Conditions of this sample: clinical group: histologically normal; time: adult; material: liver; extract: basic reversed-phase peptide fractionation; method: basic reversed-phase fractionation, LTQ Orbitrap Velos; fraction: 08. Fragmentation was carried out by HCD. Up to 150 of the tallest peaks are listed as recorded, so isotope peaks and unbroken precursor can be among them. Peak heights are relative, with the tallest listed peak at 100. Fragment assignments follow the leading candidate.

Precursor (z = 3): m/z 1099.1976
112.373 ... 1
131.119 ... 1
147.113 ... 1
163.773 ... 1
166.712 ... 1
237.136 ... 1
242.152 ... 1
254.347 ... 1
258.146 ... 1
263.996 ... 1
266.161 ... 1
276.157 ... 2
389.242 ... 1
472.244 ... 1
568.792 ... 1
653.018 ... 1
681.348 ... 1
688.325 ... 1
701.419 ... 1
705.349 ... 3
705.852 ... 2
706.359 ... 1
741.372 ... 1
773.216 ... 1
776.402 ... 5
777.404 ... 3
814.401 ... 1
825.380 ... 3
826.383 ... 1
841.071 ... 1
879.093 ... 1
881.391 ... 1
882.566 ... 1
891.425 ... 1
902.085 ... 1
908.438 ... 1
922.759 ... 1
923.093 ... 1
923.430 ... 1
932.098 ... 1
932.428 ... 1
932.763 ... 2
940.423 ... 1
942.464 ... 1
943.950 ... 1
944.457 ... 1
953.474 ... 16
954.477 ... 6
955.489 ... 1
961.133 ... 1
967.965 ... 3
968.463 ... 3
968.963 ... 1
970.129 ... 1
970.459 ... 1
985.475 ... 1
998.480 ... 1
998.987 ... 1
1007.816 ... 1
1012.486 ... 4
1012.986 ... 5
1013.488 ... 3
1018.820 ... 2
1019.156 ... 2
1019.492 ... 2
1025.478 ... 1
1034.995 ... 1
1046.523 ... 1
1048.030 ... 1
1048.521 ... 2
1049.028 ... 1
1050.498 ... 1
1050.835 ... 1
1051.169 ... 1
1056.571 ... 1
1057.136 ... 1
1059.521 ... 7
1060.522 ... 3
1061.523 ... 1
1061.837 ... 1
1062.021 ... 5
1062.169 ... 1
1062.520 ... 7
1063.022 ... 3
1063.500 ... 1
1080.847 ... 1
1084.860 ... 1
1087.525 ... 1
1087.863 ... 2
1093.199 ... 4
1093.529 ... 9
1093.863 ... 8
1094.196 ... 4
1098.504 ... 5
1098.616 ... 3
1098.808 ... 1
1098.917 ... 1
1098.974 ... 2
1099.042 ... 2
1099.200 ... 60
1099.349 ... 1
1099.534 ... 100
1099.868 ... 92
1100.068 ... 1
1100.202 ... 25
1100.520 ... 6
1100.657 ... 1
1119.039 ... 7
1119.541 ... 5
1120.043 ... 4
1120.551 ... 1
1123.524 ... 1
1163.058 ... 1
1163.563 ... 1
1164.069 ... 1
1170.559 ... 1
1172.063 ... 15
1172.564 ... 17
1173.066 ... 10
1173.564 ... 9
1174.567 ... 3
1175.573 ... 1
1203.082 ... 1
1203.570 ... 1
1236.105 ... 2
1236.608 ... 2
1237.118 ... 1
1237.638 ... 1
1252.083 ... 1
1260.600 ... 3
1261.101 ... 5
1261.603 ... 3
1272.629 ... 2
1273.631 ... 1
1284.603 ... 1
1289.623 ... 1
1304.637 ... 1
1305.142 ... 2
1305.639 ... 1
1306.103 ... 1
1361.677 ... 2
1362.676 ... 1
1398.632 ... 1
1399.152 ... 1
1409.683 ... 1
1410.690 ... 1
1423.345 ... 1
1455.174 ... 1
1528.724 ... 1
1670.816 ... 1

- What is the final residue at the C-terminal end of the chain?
  Lysine, i.e. K.

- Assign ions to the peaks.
  147.11 is y1+ +K | 276.16 is y2+ +E | 389.24 is y3+ +L | 776.40 is y7+ | 891.43 is y8+ +D | 1059.52 is y10+ +PA | 1272.63 is y12+ +VN | 1409.68 is y13+ +H | 705.35 is y13++ | 814.40 is y15++ +FA | 967.97 is y18++ +GSY | 1025.48 is y19++ +N[Deamidated] | 1123.52 is y21++ +PV | 1172.06 is y22++ +P | 1236.11 is y23++ +K | 1304.64 is y24++ +H | 1018.82 is y28+++ | 242.15 is b2+ +IQ | 472.24 is b4+ +TE | 688.33 is b6+ +SE | 825.38 is b7+ +H | 953.47 is b8+ +K | 1361.68 is b12+ | 681.35 is b12++ | 908.44 is b16++ | 943.95 is b17++ +A | 1012.49 is b18++ +H | 1062.02 is b19++ +V | 1119.04 is b20++ +N | 1203.08 is b22++ +PA | 1260.60 is b23++ +D | 258.15 is y2-H2O+ | 1163.06 is y22-H2O++ | 1252.08 is b23-NH3++ | 1093.20 is precursor-H2O+++ | 1099.20 is precursor+++ | 237.14 is internal HV | 266.16 is internal HK | 705.85 is y13++ M+1 | 706.36 is y13++ M+2 | 777.40 is y7+ M+1 | 826.38 is b7+ M+1 | 944.46 is b17++ M+1 | 954.48 is b8+ M+1 | 955.49 is b8+ M+2 | 968.46 is y18++ M+1 | 968.96 is y18++ M+2 | 1012.99 is b18++ M+1 | 1013.49 is b18++ M+2 | 1019.16 is y28+++ M+1 | 1019.49 is y28+++ M+2 | 1060.52 is y10+ M+1 | 1061.52 is y10+ M+2 | 1062.52 is b19++ M+1 | 1063.02 is b19++ M+2 | 1093.53 is precursor-H2O+++ M+1 | 1093.86 is precursor-H2O+++ M+2 | 1094.20 is precursor-H2O+++ M+3 | 1099.53 is precursor+++ M+1 | 1099.87 is precursor+++ M+2 | 1100.20 is precursor+++ M+3 | 1119.54 is b20++ M+1 | 1120.04 is b20++ M+2 | 1120.55 is b20++ M+3 | 1163.56 is y22-H2O++ M+1 | 1164.07 is y22-H2O++ M+2 | 1172.56 is y22++ M+1 | 1173.07 is y22++ M+2 | 1173.56 is y22++ M+3 | 1236.61 is y23++ M+1 | 1237.12 is y23++ M+2 | 1261.10 is b23++ M+1 | 1261.60 is b23++ M+2 | 1273.63 is y12+ M+1 | 1305.14 is y24++ M+1 | 1305.64 is y24++ M+2 | 1362.68 is b12+ M+1 | 1410.69 is y13+ M+1

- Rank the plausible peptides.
  IQTESEHKPPVN[Deamidated]GSYFAHVNPADGGC[Carbamidomethyl]LLEK (prob. 99%)